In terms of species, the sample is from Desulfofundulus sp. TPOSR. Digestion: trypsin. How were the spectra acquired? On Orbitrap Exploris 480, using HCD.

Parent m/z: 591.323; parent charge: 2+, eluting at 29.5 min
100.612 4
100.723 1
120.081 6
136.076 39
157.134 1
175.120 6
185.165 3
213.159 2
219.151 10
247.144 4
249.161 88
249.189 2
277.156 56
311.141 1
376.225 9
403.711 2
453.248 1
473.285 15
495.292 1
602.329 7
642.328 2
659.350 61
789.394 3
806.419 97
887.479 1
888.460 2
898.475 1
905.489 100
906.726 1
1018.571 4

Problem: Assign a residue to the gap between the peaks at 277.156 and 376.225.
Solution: The spacing comes out at 99.069. That corresponds to valine (V), residue mass 99.068.

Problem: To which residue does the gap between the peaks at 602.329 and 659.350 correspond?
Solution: The residue mass of glycine (G) is 57.021, which matches the gap of 57.021.

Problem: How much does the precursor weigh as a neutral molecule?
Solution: Neutral mass = 2 × (m/z − 1.00728) = 1180.631 Da.

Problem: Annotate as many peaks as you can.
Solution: 175.12 [y(1)], 473.29 [y(4)], 602.33 [y(5)], 659.35 [y(6)], 806.42 [y(7)], 403.71 [y(7)^2], 905.49 [y(8)], 453.25 [y(8)^2], 1018.57 [y(9)], 277.16 [b(2)], 376.23 [b(3)], 642.33 [y(6)-17], 789.39 [y(7)-17], 887.48 [y(8)-18], 888.46 [y(8)-17], 249.16 [a(2)], 185.17 [IV-28 internal], 213.16 [IV internal], 219.15 [VF-28 internal], 247.14 [VF internal], 120.08 [F immonium], 136.08 [Y immonium]

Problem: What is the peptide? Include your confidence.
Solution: YIVFGEGQIR
Conf.: very high, 99%

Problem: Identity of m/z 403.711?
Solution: The signal at m/z 403.711 is annotated y(7)^2: the last 7 residues (FGEGQIR), charge 2+.

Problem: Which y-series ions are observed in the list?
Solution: y1, y4, y5, y6, y7, y8 and y9.

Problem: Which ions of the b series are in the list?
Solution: b2 and b3.